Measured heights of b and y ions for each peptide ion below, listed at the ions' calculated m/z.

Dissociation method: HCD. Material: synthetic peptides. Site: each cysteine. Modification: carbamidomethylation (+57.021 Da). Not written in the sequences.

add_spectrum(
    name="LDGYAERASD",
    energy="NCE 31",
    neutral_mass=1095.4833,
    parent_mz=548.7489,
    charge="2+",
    peak_list=[(134.045, 3, "y1"), (221.077, 5, "y2"), (229.118, 43, "b2"), (286.140, 24, "b3"), (403.196, 27, "b7++"), (406.183, 2, "y7++"), (448.215, 11, "y4"), (449.203, 2, "b4"), (577.258, 28, "y5"), (648.295, 92, "y6"), (805.384, 3, "b7"), (811.358, 16, "y7"), (868.380, 100, "y8"), (876.421, 3, "b8"), (983.406, 63, "y9")]
)

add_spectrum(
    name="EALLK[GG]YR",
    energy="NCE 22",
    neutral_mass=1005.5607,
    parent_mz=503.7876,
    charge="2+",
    peak_list=[(175.119, 23, "y1"), (201.087, 29, "b2"), (314.171, 27, "b3"), (338.182, 71, "y2"), (347.206, 21, "y4++"), (403.748, 54, "y5++"), (427.255, 5, "b4"), (439.266, 11, "y6++"), (580.320, 100, "y3"), (669.393, 9, "b5"), (693.404, 81, "y4"), (806.488, 35, "y5"), (832.456, 5, "b6")]
)

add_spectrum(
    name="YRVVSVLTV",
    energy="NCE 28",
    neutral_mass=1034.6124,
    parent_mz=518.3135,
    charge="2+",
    peak_list=[(118.086, 13, "y1"), (219.134, 65, "y2"), (320.172, 1, "b2"), (332.218, 3, "y3"), (352.708, 2, "b6++"), (409.250, 2, "b7++"), (459.774, 19, "b8++"), (518.309, 8, "b4"), (605.341, 9, "b5"), (704.409, 65, "b6"), (817.493, 100, "b7"), (918.541, 20, "b8")]
)